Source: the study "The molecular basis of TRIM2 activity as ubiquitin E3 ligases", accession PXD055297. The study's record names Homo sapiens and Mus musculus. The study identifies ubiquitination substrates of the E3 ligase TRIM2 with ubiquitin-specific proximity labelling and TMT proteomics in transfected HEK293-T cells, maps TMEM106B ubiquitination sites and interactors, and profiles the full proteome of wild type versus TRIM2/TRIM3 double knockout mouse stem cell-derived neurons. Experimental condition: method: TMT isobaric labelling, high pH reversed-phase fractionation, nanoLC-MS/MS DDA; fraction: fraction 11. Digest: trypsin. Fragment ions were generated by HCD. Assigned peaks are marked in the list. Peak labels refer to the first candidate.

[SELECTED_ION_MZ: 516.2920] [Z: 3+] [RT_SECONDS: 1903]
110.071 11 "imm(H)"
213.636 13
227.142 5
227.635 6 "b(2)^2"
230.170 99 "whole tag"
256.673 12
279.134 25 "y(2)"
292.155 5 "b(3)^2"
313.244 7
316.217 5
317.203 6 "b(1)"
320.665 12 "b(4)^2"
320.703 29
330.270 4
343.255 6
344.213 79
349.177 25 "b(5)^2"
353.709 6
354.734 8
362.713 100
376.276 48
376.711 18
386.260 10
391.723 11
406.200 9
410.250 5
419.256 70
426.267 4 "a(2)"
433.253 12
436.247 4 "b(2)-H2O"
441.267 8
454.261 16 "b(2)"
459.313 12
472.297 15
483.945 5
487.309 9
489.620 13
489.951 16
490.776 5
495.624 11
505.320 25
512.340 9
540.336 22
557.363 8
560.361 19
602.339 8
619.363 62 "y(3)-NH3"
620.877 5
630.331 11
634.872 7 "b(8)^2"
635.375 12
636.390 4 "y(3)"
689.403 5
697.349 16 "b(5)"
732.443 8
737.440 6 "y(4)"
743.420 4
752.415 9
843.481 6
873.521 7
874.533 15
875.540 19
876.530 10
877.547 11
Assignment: [TMT6plex]-SHEGGITK[TMT6plex]PY
Estimated confidence: 99%
Elemental formula: C64[13C]8H113N15[15N]2O20
Monoisotopic mass: 1545.8557 Da
Cleavages seen: 8 of 9
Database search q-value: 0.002
Cleavage: one end was not made by the enzyme
Residues whose order the peaks leave open: P9-Y10